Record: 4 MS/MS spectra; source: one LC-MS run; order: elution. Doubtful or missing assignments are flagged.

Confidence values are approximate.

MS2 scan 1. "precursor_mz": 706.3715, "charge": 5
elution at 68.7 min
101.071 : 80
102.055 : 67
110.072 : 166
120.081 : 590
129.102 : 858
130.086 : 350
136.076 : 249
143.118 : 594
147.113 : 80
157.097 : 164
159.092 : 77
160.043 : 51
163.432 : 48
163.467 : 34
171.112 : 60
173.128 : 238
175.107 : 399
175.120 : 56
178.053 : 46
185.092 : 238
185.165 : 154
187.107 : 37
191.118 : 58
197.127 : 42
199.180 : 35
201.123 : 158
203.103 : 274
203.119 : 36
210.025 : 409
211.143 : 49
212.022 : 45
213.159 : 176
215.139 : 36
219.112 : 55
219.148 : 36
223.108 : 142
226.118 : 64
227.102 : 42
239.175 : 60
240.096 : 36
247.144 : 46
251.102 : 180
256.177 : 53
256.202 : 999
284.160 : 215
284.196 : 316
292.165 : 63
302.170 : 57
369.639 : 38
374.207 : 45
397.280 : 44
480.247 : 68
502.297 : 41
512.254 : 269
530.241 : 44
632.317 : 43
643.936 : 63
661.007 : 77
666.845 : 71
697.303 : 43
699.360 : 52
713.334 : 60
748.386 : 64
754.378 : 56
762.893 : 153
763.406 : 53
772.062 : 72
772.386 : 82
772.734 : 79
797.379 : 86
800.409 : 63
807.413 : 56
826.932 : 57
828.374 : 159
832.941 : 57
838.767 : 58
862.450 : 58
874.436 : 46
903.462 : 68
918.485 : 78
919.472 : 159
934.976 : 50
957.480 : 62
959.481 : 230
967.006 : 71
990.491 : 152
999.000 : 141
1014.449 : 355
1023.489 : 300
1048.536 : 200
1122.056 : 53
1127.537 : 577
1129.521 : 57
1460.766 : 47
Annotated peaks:
175.12	y1
797.38	y6
1023.49	y8
512.25	y8++
762.89	y12++
826.93	y13++
934.98	y15++
999.00	y16++
1048.54	y17++
699.36	y17+++
1122.06	y18++
748.39	y18+++
772.06	y19+++
838.77	y21+++
203.10	b2
302.17	b3
480.25	y8-CH4SO++
754.38	y12-NH3++
967.01	y16-CH4SO++
990.49	y16-NH3++
185.09	b2-H2O
284.16	b3-H2O
175.11	a2
374.21	internal-PIY
502.30	internal-KPIY
101.07	imm. Q
102.06	imm. E
120.08	imm. F
136.08	imm. Y
First choice: TTVLVKNEESLAFVQTDKPIYKPEQTVM[+15.9949]FR
Confidence in the match: 40%
Next best: nothing close
Observed mass: 3526.821 Da

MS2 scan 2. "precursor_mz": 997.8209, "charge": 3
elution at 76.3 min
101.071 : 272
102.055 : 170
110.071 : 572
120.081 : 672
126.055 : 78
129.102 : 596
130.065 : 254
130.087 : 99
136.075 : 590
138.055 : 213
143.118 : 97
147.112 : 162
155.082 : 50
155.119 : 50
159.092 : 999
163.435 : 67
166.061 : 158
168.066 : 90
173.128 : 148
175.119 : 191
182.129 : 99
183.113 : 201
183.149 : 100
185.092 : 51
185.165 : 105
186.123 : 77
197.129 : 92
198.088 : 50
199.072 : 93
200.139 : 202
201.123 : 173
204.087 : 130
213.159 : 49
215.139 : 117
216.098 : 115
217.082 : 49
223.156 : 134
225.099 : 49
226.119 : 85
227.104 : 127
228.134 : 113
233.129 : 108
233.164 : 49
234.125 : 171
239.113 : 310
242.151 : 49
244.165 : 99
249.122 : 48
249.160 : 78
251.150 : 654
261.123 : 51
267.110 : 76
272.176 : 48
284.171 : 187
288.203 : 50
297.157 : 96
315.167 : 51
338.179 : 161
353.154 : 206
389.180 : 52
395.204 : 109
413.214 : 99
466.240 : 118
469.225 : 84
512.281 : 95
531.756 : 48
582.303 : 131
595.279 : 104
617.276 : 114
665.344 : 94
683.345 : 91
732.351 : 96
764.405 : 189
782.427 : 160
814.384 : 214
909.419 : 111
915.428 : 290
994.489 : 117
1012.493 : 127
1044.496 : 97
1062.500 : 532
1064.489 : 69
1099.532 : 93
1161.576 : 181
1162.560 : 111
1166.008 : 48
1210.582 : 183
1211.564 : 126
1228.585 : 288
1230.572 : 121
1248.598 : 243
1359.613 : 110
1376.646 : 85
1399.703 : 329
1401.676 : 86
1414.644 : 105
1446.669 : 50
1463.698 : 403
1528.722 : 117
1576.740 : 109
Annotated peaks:
147.11	y1
284.17	y2
413.21	y3
512.28	y4
814.38	y6
915.43	y7
1062.50	y8
531.76	y8++
1161.58	y9
1248.60	y10
1376.65	y11
1463.70	y12
732.35	y12++
251.15	b2
338.18	b3
469.23	b4
582.30	b5
683.35	b6
782.43	b7
1099.53	b10
1228.59	b11
1414.64	b12
129.10	y1-H2O
130.09	y1-NH3
395.20	y3-H2O
1044.50	y8-H2O
1230.57	y10-H2O
1359.61	y11-NH3
1446.67	y12-NH3
665.34	b6-H2O
764.41	b7-H2O
994.49	b9-H2O
1210.58	b11-H2O
223.16	a2
173.13	internal-TV-CO
183.11	internal-TV-H2O
197.13	internal-LT-H2O
198.09	internal-SQ-H2O
199.07	internal-ES-H2O
200.14	internal-QV-CO
201.12	internal-TV
215.14	internal-LT
216.10	internal-SQ
217.08	internal-ES
225.10	internal-HS
228.13	internal-QV
239.11	internal-EH-CO
249.12	internal-FT
267.11	internal-EH
297.16	internal-QSV-H2O
315.17	internal-QSV
101.07	imm. Q
102.06	imm. E
110.07	imm. H
120.08	imm. F
159.09	imm. W
First choice: LHSMLTVTESEWLSQSVFTC[+71.0371]QVEHK picked at isotope +1
Confidence in the match: 90%
Next best: nothing close
Observed mass: 2990.441 Da (M+1 peak)

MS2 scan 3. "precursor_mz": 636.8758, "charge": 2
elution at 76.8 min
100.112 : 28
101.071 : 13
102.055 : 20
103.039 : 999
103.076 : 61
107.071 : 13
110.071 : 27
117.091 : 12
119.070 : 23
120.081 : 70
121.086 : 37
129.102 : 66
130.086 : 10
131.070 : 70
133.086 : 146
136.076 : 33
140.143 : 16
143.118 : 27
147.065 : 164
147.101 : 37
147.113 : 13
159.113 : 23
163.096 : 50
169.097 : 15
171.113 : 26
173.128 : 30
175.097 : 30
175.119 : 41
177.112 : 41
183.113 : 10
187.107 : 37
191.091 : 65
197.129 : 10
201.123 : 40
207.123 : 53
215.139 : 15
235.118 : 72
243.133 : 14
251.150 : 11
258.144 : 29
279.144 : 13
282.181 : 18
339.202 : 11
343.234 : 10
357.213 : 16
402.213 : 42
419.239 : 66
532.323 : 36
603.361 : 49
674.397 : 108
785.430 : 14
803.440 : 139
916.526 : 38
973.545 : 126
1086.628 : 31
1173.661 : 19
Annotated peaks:
175.12	y1
419.24	y3
532.32	y4
603.36	y5
674.40	y6
803.44	y7
916.53	y8
973.55	y9
1086.63	y10
1173.66	y11
187.11	b2
357.21	b4
402.21	y3-NH3
785.43	y7-H2O
169.10	b2-H2O
282.18	b3-H2O
339.20	b4-H2O
159.11	a2
258.14	internal-SLG
102.06	imm. E
120.08	imm. F
First choice: VSLGLEAALPFR
Confidence in the match: 90%
Next best: nothing close
Mods: none
Formula: C59H97N15O16
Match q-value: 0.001
Observed mass: 1271.737 Da
Stretches of unproven order: P10-F11

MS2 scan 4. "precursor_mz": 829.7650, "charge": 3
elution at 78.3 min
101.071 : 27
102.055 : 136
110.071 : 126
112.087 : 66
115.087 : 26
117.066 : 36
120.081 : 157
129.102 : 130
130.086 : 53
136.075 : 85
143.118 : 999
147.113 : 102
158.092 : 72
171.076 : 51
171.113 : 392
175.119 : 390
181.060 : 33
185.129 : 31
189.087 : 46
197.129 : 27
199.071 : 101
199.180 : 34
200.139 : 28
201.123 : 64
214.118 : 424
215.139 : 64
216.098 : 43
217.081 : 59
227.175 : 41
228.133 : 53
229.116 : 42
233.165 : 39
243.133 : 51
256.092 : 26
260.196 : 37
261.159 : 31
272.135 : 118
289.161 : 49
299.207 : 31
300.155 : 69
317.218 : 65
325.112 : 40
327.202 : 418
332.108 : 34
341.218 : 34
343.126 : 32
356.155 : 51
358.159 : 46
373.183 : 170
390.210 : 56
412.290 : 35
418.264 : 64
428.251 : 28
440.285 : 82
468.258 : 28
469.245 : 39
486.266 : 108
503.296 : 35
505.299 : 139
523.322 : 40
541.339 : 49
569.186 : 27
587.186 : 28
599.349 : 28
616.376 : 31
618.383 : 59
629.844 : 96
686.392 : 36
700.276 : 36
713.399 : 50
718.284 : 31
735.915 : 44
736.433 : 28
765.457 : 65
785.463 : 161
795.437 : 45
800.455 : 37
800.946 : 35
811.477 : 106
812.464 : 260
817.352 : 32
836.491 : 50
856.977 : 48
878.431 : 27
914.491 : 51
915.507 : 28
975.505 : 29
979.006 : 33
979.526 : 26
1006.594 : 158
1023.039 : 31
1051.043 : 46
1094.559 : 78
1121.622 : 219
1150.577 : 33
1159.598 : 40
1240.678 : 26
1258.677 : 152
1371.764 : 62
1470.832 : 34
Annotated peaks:
147.11	y1
260.20	y2
317.22	y3
418.26	y4
505.30	y5
618.38	y6
765.46	y7
836.49	y8
1006.59	y10
1121.62	y11
1258.68	y12
629.84	y12++
1371.76	y13
686.39	y13++
1470.83	y14
735.92	y14++
856.98	y16++
914.49	y17++
979.01	y18++
1051.04	y20++
1094.56	y21++
171.11	b2
300.16	b3
129.10	y1-H2O
130.09	y1-NH3
299.21	y3-H2O
201.12	y4-NH3++
1240.68	y12-H2O
1150.58	y22-NH3++
143.12	a2
171.08	internal-ST-H2O
185.13	internal-LA
189.09	internal-ST
199.07	internal-ES-H2O
215.14	internal-IE-CO
217.08	internal-ES
229.12	internal-DL
233.17	internal-FI-CO
243.13	internal-IE
261.16	internal-FI
332.11	internal-SED
358.16	internal-EDL
102.06	imm. E
110.07	imm. H
120.08	imm. F
First choice: GIESGSEDLEVLHN[+0.9840]GLAFISTGLK
Confidence in the match: 99%
Next best: nothing close
Mods: deamidation on N14
Formula: C109H175N27O39
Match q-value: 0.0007
Observed mass: 2486.273 Da
Stretches of unproven order: G1-I2, G5-S6, L9-E10, G15-L16

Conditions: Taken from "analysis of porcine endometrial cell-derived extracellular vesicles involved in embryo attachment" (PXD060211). Source species: Sus scrofa domesticus. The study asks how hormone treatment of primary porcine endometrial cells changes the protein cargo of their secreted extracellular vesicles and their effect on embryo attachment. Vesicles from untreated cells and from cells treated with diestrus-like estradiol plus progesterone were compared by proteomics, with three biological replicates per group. Sample conditions: strain: primary endometrial cells; material: extracellular vesicles from cell culture medium; medium: DMEM without fetal bovine serum. Proteolysis was carried out with trypsin. The mass spectrometer was Q Exactive.